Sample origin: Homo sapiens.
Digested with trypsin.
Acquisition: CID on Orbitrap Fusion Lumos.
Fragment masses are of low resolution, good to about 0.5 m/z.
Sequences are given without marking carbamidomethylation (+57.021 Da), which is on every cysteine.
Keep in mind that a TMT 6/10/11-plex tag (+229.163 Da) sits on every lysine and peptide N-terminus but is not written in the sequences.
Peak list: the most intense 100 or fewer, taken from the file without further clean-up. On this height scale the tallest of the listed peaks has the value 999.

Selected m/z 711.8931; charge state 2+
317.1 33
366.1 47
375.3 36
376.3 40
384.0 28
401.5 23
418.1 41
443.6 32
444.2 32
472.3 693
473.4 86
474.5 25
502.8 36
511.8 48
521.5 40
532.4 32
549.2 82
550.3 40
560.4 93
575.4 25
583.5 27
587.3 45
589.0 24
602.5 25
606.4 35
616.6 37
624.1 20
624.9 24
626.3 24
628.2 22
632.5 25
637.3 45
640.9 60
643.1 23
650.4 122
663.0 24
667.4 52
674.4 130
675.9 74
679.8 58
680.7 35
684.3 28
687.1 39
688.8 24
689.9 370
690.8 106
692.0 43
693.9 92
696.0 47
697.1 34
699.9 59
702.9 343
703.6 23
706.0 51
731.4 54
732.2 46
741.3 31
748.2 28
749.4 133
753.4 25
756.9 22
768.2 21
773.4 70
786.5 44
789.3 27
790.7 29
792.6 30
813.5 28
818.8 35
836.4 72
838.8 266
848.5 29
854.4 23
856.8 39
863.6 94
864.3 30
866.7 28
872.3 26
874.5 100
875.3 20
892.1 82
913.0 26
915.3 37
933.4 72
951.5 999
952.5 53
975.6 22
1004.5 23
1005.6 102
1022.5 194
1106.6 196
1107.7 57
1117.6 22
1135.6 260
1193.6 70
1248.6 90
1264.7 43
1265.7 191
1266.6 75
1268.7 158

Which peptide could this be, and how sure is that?
STMTVSDAILR [0.99]

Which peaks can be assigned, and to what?
951.5  b7
472.3  y4
702.9  prec-H2O++
1135.6  b9
1106.6  y10
1022.5  b8
749.4  b5
674.4  y6
650.4  b4
1005.6  y9
874.5  y8
1248.6  b10
473.4  y4 iso1
549.2  b3
933.4  b7-H2O
836.4  b6
773.4  y7
1107.7  y10 iso1
731.4  b5-H2O
952.5  b7 iso1
587.3  y5
550.3  b3 iso1
317.1  b1
1004.5  b8-H2O
1117.6  b9-H2O
875.3  y8 iso1

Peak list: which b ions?
b1, b3, b4, b5, b6, b7, b8, b9 and b10.

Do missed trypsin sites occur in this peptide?
No site was missed.

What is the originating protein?
Sorting nexin-11 (SNX11, Q9Y5W9), residues 143 to 153.

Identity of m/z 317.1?
The m/z 317.1 peak is b1, meaning the first residue (S), charge 1+.